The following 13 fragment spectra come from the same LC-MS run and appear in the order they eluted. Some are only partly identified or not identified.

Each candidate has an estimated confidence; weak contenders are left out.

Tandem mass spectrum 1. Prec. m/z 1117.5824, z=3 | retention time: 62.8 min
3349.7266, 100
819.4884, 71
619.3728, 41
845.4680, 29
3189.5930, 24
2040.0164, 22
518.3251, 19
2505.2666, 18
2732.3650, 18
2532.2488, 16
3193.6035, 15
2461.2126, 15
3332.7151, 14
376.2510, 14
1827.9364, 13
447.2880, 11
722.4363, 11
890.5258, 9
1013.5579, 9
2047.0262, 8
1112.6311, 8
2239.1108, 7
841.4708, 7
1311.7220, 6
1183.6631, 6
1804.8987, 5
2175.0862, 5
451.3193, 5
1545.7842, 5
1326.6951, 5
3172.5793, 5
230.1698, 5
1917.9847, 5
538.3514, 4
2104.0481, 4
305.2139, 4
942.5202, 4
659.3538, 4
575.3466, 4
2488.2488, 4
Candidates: none found

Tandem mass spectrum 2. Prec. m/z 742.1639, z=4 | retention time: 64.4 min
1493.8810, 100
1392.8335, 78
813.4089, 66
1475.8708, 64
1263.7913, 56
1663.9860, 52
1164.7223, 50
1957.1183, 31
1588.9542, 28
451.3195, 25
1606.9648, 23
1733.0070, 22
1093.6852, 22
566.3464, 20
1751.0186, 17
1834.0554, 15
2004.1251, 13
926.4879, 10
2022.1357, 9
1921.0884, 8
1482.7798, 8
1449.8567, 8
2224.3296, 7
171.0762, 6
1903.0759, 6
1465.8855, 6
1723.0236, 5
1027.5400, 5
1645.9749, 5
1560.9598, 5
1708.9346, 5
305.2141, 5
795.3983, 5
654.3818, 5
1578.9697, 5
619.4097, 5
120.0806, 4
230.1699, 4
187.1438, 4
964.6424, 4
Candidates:
  (+304.21)-K(+304.21)NLEAVETLGSTSTIC(+57.02)SDK(+304.21) (prob. 0.99)
Mods: a TMTpro tag on the N-terminus, a TMTpro tag on K1, carbamidomethylation on C16 and a TMTpro tag on K19
Cleavages seen: 14 of 18
Stretches of unproven order: K1-L3, T12-S13, C16-S17
Ion assignments:
mz,ion
451.3195,y1
566.3464,y2
813.4089,y4
926.4879,y5
1027.5400,y6
964.6424,b3
1093.6852,b4
1164.7223,b5
1263.7913,b6
1392.8335,b7
1493.8810,b8
1606.9648,b9
1663.9860,b10
1751.0186,b11
795.3983,y4-H2O
1475.8708,b8-H2O
1588.9542,b9-H2O
1645.9749,b10-H2O
1733.0070,b11-H2O
1834.0554,b12-H2O
1921.0884,b13-H2O
2022.1357,b14-H2O
1465.8855,a8
1578.9697,a9
1723.0236,a11
305.2141,cleaved tag

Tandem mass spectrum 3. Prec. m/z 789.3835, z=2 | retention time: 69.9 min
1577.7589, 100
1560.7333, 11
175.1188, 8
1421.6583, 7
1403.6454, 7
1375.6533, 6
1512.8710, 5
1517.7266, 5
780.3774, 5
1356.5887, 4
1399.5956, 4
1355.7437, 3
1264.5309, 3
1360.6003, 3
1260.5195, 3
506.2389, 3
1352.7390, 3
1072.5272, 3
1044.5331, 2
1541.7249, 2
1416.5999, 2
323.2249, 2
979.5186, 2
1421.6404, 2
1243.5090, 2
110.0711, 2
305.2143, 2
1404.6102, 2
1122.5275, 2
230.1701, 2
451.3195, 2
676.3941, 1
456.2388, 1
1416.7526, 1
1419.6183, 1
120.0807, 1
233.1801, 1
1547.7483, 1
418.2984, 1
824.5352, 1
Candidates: unknown

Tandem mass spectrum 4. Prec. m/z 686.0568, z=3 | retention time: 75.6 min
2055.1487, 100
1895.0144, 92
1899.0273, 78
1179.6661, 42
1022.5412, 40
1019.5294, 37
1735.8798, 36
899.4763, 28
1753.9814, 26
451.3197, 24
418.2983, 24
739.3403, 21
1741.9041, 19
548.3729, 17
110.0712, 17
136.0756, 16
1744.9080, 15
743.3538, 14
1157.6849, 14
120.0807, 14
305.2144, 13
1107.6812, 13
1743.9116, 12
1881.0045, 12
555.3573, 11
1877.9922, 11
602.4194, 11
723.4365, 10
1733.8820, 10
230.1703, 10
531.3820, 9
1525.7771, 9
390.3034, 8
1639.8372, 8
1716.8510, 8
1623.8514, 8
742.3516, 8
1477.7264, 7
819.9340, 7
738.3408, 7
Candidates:
  (+304.21)-IIAINVNDPEAEK(+304.21) with a sodium ion in place of a proton (+21.982 Da); the site is not settled (prob. 0.40)
Ion assignments:
mz,ion
451.3197,y1
899.4763,y5
1525.7771,y11
819.9340,y12++
418.2983,b1
531.3820,b2
602.4194,b3
1157.6849,b8
390.3034,a1
305.2144,cleaved tag

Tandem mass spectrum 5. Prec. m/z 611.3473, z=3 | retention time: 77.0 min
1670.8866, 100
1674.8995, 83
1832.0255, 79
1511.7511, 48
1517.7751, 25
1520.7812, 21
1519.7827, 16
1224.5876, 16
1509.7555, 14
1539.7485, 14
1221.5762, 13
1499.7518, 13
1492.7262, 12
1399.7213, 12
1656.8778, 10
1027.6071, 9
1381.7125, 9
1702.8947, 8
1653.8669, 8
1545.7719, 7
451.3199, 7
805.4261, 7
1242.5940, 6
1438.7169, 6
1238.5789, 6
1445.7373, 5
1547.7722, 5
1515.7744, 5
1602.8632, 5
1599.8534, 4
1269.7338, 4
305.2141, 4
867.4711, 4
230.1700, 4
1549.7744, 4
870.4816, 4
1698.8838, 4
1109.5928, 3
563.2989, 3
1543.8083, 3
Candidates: no peptide assigned

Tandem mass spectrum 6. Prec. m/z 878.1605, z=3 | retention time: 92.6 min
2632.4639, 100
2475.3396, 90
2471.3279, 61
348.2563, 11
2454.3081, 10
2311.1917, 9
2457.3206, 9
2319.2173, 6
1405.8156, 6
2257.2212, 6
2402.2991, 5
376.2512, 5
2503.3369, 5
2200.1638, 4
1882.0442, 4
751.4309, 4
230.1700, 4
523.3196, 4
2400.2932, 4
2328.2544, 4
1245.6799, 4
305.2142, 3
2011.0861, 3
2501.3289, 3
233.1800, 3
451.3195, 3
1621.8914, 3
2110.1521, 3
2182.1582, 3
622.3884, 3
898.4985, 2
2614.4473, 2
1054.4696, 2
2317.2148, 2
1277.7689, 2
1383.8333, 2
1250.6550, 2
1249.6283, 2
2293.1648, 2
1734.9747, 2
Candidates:
  (+304.21)-AFVEFLTDEIK(+304.21)EEK(+304.21) and a sodium ion in place of a proton (+21.982 Da), position not fixed by the fragments (prob. 0.40)
Ion assignments:
mz,ion
451.3195,y1
1383.8333,y6
1621.8914,y8
1734.9747,y9
1882.0442,y10
2011.0861,y11
2110.1521,y12
2257.2212,y13
376.2512,b1
523.3196,b2
622.3884,b3
751.4309,b4
898.4985,b5
1249.6283,b8
2182.1582,b13
348.2563,a1
2632.4639,p
305.2142,cleaved tag

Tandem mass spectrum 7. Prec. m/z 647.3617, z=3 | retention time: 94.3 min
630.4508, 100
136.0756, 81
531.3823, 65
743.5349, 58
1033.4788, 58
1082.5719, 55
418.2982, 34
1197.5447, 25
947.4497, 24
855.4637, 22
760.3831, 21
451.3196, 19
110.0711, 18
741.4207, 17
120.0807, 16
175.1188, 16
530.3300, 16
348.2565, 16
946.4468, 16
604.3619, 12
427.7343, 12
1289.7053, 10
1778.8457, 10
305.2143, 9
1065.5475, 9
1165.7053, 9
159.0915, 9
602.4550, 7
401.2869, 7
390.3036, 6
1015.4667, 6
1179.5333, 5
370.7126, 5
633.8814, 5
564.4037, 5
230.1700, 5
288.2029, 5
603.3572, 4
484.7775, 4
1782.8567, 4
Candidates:
  (+304.21)-LLVLYSGEDDELLR at M+1 (prob. 0.99)
Mods: a TMTpro tag on the N-terminus
Cleavages seen: 11 of 13
Protein match: Protein unc-45 homolog A (Unc45a, Q32PZ3)
Protein positions: 822-835
Stretches of unproven order: G7-E8
Ion assignments:
mz,ion
175.1188,y1
288.2029,y2
401.2869,y3
530.3300,y4
760.3831,y6
946.4468,y8
1033.4788,y9
418.2982,b1
531.3823,b2
630.4508,b3
743.5349,b4
1015.4667,y9-H2O
390.3036,a1
602.4550,a3
136.0756,imm. Y
305.2143,cleaved tag
947.4497,y8 isotope

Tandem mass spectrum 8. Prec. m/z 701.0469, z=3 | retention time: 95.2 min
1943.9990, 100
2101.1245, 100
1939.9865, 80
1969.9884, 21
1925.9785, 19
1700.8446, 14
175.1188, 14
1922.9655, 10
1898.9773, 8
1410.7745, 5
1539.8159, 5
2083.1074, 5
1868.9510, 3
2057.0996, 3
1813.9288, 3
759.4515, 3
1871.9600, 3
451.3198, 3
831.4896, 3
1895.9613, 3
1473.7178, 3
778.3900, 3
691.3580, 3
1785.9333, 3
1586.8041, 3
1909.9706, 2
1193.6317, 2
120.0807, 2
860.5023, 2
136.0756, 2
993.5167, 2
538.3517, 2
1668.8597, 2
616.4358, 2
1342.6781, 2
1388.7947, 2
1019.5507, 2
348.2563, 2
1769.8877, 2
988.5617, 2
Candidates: no reliable match

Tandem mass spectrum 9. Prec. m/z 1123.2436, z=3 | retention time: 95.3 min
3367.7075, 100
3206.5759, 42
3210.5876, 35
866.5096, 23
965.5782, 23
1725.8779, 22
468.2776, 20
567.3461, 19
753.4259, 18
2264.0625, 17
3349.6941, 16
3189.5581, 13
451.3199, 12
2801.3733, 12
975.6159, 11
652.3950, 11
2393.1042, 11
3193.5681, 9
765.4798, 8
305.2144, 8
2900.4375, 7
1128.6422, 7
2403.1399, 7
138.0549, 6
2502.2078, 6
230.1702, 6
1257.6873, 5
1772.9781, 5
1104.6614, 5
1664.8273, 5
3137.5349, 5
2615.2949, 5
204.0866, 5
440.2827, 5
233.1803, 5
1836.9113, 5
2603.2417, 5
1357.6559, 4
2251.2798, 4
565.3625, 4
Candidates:
  (+304.21)-YVWLVYEQEQPLNC(+57.02)DEPILSNK(+304.21) with a sodium ion in place of a proton (+21.982 Da); the site is not settled (prob. 0.90)
Protein match: Phosphatidylethanolamine-binding protein 1 (Pebp1, P31044)
Protein positions: 120-141
Ion assignments:
mz,ion
451.3199,y1
565.3625,y2
652.3950,y3
765.4798,y4
975.6159,y6
1104.6614,y7
1725.8779,y12
2403.1399,y17
2502.2078,y18
2615.2949,y19
2801.3733,y20
2900.4375,y21
468.2776,b1
567.3461,b2
753.4259,b3
866.5096,b4
965.5782,b5
1128.6422,b6
1257.6873,b7
2264.0625,b15
2393.1042,b16
2603.2417,b18
1836.9113,y13-NH3
440.2827,a1
3367.7075,p
305.2144,cleaved tag

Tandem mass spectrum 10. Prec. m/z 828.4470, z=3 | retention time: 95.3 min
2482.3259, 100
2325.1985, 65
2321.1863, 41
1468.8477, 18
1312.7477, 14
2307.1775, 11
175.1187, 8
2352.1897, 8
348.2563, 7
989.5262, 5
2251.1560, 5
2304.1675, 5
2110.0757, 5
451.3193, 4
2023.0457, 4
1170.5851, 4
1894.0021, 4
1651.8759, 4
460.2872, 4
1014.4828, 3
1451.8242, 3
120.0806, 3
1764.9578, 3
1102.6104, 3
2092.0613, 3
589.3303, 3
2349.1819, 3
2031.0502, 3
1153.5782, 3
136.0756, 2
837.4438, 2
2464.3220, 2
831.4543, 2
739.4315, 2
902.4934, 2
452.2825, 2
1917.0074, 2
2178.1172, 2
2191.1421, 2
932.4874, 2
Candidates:
  (+304.21)-FNFDADRPLLSALEESVVR at M+1 (prob. 0.99)
Mods: a TMTpro tag on the N-terminus
Cleavages seen: 13 of 18
Protein match: Nonsense-mediated mRNA decay factor (Smg5, E9PU03)
Protein positions: 748-766
Stretches of unproven order: F3-D6, P8-L9
Ion assignments:
mz,ion
175.1187,y1
460.2872,y4
589.3303,y5
831.4543,y7
902.4934,y8
989.5262,y9
1102.6104,y10
1312.7477,y12
1468.8477,y13
1917.0074,y17
2031.0502,y18
452.2825,b1
1014.4828,b6
1170.5851,b7
1651.8759,b12
1764.9578,b13
1894.0021,b14
2023.0457,b15
2110.0757,b16
1451.8242,y13-NH3
2092.0613,b16-H2O
2191.1421,b17-H2O
2482.3259,p
120.0806,imm. F

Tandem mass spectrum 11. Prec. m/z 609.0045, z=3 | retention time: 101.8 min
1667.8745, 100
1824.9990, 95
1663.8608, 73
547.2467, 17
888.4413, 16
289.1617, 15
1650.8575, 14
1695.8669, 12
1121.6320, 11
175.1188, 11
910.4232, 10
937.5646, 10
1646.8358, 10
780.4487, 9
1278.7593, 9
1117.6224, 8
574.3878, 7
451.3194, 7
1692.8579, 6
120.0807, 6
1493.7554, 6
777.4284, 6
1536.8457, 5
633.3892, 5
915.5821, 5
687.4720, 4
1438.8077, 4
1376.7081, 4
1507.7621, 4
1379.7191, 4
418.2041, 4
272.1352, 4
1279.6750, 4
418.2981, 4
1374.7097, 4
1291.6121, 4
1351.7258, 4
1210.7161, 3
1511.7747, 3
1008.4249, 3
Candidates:
  (+304.21)-LVGILDILDEENR, carrying a sodium ion in place of a proton (+21.982 Da) at an undetermined site (prob. 0.90)
Ion assignments:
mz,ion
175.1188,y1
289.1617,y2
418.2041,y3
547.2467,y4
888.4413,y7
418.2981,b1
574.3878,b3
687.4720,b4
937.5646,b6
1278.7593,b9
1536.8457,b11
272.1352,y2-NH3
1008.4249,y8-NH3
1291.6121,y11-NH3
1824.9990,p

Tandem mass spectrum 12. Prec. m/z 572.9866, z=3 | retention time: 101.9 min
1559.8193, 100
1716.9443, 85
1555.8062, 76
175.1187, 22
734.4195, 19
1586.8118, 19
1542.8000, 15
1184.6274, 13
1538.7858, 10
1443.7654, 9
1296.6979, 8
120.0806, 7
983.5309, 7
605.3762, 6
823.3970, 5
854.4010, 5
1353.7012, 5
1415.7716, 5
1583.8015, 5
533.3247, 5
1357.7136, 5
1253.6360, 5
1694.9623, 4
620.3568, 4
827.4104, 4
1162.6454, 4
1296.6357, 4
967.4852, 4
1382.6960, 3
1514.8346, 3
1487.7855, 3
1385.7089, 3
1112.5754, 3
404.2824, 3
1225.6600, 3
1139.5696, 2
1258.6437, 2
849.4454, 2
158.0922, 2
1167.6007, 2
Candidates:
  (+304.21)-VESLLDELAFVR + a sodium ion in place of a proton (+21.982 Da) (site open) (prob. 0.90)
Protein match: Alpha-internexin (Ina, P23565)
Protein positions: 217-228
Ion assignments:
mz,ion
175.1187,y1
605.3762,y5
734.4195,y6
1184.6274,y10
404.2824,b1
533.3247,b2
620.3568,b3
983.5309,b6
1112.5754,b7
1225.6600,b8
1296.6979,b9
1443.7654,b10
158.0922,y1-NH3
854.4010,y7-NH3
967.4852,y8-NH3
1167.6007,y10-NH3
1296.6357,y11-NH3
1415.7716,a10
1716.9443,p
120.0806,imm. F

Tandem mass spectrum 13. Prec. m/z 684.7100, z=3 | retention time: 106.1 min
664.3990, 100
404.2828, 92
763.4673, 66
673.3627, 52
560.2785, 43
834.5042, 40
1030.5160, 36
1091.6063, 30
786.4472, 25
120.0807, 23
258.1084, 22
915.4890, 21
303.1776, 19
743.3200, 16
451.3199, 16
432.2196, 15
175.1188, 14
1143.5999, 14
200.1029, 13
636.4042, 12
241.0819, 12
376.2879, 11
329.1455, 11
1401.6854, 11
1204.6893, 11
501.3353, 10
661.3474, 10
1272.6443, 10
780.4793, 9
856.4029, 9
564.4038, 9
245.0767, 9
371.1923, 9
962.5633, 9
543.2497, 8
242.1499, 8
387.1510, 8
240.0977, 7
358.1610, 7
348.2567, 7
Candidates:
  (+304.21)-TEC(+47.98)GLLGFVTDLK(+304.21) (prob. 0.35)
Ion assignments:
mz,ion
451.3199,y1
564.4038,y2
780.4793,y4
743.3200,b4
856.4029,b5
1272.6443,b9
120.0807,imm. F

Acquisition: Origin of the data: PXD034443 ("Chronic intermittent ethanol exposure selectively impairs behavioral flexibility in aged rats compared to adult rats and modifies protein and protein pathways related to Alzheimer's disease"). The sample was sourced from Rattus norvegicus. Sample details: material: hippocampus; time: aged (70 weeks old at start); tmt mix: ethanol gavage and water gavage rats; fraction: 17. Cleavage enzyme: trypsin. Acquisition was done on Q Exactive HF.